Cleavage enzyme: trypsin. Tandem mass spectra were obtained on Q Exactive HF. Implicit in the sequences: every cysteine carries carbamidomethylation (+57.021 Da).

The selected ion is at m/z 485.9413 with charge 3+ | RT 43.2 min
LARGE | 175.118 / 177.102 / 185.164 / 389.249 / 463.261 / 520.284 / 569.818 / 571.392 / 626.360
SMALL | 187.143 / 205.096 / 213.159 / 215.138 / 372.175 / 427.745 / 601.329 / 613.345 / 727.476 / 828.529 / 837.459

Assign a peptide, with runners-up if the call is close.
GFIVNAPRPDTIR
Conf.: almost certain, 99%

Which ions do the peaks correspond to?
y1+	175.118
a2+	177.102
int IV-CO	185.164
int TI-CO	187.143
b2+	205.096
int IV	213.159
int TI	215.138
y3+	389.249
y7++	427.745
y8++	463.261
y9++	520.284
y10++	569.818
y5+	601.329
y11++	626.360

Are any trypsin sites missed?
None present.

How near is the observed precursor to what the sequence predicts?
The m/z should be 485.9404 in theory, so the error is +1.8 ppm.